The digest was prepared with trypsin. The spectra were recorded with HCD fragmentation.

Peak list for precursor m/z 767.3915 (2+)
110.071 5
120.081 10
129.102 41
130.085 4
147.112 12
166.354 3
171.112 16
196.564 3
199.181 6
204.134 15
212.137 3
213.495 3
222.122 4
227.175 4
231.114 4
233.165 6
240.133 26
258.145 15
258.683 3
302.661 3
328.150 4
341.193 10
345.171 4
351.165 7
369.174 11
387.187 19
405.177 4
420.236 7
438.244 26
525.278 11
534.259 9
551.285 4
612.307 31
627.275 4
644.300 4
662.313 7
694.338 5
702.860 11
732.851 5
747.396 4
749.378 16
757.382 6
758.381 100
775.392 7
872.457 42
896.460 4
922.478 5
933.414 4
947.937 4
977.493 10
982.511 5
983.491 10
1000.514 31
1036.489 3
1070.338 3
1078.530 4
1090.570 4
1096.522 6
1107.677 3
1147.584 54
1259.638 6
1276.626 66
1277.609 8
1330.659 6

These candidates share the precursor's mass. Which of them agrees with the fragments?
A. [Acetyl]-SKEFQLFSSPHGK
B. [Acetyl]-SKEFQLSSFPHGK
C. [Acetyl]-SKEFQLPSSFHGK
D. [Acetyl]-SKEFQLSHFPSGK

A ([Acetyl]-SKEFQLFSSPHGK).

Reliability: firm, 99%
Fragment annotation: 110.071 Imm-H, 120.081 Imm-F, 129.102 y1-H2O, 130.085 y1-NH3, 147.112 y1, 204.134 y2, 240.133 b2-H2O, 258.145 b2, 341.193 y3, 369.174 b3-H2O, 387.187 b3, 405.177 EFQ internal, 420.236 y4-H2O, 438.244 y4, 525.278 y5, 534.259 b4, 612.307 y6, 644.300 b5-H2O, 662.313 b5, 694.338 b12^2, 702.860 y12^2, 747.396 a6, 757.382 b6-H2O, 758.381 p-H2O^2, 775.392 b6, 872.457 y8, 922.478 b7, 982.511 y9-H2O, 983.491 y9-NH3, 1000.514 y9, 1078.530 b9-H2O, 1096.522 b9, 1147.584 y10, 1276.626 y11, 1330.659 b11